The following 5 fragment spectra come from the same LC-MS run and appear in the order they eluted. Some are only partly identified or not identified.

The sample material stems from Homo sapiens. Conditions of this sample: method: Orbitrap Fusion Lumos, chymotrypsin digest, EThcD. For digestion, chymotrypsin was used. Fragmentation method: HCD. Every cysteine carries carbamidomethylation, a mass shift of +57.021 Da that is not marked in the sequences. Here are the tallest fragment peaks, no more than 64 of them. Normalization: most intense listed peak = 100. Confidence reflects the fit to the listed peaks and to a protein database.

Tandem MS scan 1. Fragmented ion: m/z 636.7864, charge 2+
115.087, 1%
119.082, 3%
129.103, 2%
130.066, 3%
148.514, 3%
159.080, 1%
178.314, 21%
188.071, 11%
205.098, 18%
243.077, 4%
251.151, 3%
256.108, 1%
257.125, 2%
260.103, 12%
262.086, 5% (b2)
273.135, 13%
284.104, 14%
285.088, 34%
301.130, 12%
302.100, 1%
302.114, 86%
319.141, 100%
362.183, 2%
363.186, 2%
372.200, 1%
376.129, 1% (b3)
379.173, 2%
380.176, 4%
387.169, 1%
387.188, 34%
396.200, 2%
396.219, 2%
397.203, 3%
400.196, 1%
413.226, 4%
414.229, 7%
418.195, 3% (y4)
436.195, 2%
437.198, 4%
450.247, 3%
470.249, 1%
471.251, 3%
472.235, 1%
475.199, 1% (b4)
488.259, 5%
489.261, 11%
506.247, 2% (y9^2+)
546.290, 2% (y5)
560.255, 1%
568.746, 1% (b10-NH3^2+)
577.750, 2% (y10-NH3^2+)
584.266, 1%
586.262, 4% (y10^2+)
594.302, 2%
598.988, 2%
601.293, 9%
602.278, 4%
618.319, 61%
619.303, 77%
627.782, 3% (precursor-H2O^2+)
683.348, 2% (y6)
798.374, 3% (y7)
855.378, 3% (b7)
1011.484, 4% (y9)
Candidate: TCNVDHKPSNT - probable
Mods: only the fixed ones
Elemental formula: C50H81N17O20S
Monoisotopic mass: 1271.5564 Da
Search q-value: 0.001
Precursor neutral mass: 1271.558 Da

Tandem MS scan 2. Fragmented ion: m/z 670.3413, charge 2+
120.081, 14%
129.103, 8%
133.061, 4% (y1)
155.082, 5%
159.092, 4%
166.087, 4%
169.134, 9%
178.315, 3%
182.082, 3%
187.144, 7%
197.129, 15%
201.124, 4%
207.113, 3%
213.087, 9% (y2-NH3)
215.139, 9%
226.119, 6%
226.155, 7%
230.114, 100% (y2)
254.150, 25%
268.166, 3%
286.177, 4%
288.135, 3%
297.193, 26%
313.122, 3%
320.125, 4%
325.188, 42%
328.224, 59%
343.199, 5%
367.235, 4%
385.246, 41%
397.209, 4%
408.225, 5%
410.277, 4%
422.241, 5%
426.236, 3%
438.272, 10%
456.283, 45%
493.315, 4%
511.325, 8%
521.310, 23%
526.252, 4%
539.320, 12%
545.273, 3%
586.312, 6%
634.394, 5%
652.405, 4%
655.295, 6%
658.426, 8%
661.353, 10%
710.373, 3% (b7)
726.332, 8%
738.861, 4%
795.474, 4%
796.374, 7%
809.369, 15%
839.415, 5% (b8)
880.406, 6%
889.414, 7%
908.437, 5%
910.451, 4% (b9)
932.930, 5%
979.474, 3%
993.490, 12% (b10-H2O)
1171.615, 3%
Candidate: IAPVAEEEATVPN - favoured
Precursor neutral mass: 1338.668 Da

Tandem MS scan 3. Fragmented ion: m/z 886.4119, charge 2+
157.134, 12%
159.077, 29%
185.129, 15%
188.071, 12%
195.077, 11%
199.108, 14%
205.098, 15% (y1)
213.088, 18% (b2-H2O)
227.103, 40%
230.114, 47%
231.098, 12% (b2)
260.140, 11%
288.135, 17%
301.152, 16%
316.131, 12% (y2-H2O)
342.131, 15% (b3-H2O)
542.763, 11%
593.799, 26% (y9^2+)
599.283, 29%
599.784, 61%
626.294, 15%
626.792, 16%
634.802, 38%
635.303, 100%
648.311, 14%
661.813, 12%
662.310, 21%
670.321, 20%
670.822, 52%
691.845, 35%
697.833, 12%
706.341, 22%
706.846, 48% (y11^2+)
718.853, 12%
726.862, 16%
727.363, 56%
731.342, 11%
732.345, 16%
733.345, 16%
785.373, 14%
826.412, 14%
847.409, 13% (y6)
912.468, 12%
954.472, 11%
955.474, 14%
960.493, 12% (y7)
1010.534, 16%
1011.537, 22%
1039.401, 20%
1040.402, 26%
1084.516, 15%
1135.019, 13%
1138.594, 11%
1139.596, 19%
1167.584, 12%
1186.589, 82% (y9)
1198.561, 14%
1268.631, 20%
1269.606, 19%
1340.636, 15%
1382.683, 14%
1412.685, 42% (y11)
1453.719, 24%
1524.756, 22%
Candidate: ETEPEPELRQQTEW - probable
Mods: none
Elemental formula: C76H114N20O29
Monoisotopic mass: 1770.8061 Da
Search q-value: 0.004
Precursor neutral mass: 1770.809 Da

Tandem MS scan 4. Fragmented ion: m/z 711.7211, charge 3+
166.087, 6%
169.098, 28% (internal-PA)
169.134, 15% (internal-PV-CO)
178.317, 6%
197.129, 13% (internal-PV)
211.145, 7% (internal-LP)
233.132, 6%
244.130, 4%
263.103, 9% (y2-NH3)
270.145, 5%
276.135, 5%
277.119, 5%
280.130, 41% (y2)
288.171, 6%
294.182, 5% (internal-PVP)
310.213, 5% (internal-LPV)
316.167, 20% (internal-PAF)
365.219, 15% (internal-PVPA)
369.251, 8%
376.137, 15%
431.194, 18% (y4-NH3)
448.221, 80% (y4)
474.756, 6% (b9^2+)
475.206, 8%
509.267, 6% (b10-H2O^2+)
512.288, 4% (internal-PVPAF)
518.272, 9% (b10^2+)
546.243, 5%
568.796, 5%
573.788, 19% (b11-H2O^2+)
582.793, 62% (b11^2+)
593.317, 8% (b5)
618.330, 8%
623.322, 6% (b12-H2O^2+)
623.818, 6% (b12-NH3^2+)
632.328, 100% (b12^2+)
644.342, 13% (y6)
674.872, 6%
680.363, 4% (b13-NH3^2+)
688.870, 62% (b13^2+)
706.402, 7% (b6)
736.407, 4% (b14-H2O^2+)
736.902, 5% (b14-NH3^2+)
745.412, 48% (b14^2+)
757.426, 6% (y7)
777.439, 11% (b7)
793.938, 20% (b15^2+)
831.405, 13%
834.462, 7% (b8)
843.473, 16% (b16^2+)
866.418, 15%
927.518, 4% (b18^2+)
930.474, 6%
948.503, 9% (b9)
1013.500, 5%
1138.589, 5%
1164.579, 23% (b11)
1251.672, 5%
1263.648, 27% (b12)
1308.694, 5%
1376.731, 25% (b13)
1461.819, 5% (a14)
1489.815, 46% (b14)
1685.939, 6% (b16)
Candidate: RHIADLAGNSEVILPVPAFN - secure
Mods: none
Elemental formula: C96H153N27O28
Monoisotopic mass: 2132.1378 Da
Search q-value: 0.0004
Precursor neutral mass: 2132.141 Da

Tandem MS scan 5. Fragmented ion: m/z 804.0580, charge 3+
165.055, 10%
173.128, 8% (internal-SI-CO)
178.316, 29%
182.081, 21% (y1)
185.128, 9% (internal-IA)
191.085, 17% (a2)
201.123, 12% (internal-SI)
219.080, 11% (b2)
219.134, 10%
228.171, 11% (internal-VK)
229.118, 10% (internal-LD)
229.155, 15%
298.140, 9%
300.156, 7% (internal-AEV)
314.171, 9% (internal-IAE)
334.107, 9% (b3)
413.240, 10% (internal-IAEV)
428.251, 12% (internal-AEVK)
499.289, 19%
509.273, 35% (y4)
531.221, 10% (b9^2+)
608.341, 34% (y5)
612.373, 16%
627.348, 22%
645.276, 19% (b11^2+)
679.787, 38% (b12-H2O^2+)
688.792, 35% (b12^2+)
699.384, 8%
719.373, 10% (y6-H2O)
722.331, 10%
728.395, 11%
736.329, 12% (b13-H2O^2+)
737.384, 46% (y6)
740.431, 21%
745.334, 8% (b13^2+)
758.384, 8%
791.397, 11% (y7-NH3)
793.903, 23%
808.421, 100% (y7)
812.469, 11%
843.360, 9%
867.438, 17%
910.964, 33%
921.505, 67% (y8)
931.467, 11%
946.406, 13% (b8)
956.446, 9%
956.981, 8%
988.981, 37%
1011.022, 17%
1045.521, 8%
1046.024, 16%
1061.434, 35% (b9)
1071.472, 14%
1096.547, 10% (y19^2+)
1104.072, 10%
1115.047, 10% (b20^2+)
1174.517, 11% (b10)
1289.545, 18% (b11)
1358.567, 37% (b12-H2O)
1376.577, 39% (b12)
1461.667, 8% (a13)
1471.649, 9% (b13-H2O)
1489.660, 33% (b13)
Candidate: SMDNN[Deamidated]RNLDLDSIIAEVKAQY - uncertain; SMDNNRN[Deamidated]LDLDSIIAEVKAQY - outside chance; SMDN[Deamidated]NRNLDLDSIIAEVKAQY - outside chance
Too few site-determining ions to place the modification firmly.
Precursor neutral mass: 2409.152 Da